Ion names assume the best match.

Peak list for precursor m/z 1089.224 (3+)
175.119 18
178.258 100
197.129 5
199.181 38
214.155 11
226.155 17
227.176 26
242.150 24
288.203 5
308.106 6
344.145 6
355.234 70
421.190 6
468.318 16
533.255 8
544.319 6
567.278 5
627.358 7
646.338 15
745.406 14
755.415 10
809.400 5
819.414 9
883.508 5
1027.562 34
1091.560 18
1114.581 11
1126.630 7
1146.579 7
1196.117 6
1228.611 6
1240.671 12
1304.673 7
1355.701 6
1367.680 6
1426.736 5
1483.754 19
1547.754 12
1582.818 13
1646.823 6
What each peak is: 175.119 y1, 199.181 a2, 227.176 b2, 288.203 y2, 344.145 LDD internal, 355.234 b3, 421.190 C[Carbamidomethyl]FI internal, 468.318 b4, 533.255 PKC[Carbamidomethyl]F internal, 544.319 y4, 627.358 y5-CH4SO, 646.338 PKC[Carbamidomethyl]FI internal, 745.406 PKC[Carbamidomethyl]FIV internal, 755.415 y6-CH4SO, 819.414 y6, 883.508 y7-CH4SO, 1027.562 y9-CH4SO, 1091.560 y9, 1114.581 y20-CH4SO^2, 1126.630 y10-CH4SO, 1146.579 y20^2, 1240.671 y11-CH4SO, 1304.673 y11, 1355.701 y12-CH4SO, 1426.736 y13-CH4SO, 1483.754 y14-CH4SO, 1547.754 y14, 1646.823 y15
ID: IIQLLDDYPKC[Carbamidomethyl]FIVGADNVGSKQM[Oxidation]QQIR (90%)
Mods: carbamidomethylation on C11 and oxidation on M24
Calculated monoisotopic mass: 3264.6635 Da
Explained intensity: 66%
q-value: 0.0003

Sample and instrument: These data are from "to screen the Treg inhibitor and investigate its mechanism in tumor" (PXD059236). Organism of origin: Homo sapiens. Conditions of this sample: strain: HEK293T expressing RUNX1-Clu-Myc; genotype: overexpression of RUNX1-Clu-Myc; treatment: MG132 then Lanatoside C; dose: MG132 5 µM; time: MG132 1 h, then Lanatoside C 6 h. The protein sample was treated with trypsin for digestion. MS instrument: Orbitrap Fusion Lumos | fragmentation: HCD.